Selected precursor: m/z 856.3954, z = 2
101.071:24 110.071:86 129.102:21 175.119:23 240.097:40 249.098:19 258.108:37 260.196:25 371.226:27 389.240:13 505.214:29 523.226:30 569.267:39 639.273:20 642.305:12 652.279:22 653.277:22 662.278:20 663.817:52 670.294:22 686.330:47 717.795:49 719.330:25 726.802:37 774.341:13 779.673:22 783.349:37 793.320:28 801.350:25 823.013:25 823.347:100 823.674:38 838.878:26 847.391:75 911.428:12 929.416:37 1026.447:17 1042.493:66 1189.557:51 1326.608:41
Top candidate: EQQHFLQDC(cam)HELK [almost certain]
Calculated monoisotopic mass: 1710.7784 Da; Precursor error: -1.3 ppm; Backbone bonds with an ion: 10 of 12; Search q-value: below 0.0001; Organism: Homo sapiens; Precursor neutral mass: 1710.776 Da
Identified fragments: 101.07: imm Q | 110.07: imm H | 129.10: y1-H2O | 240.10: b2-H2O | 258.11: b2 | 260.20: y2 | 371.23: y3-H2O | 389.24: y3 | 505.21: b4-H2O | 523.23: b4 | 652.28: b5-H2O | 653.28: b5-NH3 | 662.28: b10++ | 663.82: y10++ | 670.29: b5 | 686.33: y5 | 717.80: b11-H2O++ | 719.33: y11-NH3++ | 726.80: b11++ | 774.34: b12-H2O++ | 783.35: b12++ | 801.35: y6 | 847.39: p-H2O++ | 911.43: b7 | 929.42: y7 | 1026.45: b8 | 1042.49: y8 | 1189.56: y9 | 1326.61: y10

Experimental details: Sample source (organism): Homo sapiens. Conditions of this sample: material: tumor tissue; clinical group: papillary craniopharyngioma. The digesting enzyme was trypsin. Instrument: Q Exactive Plus, HCD.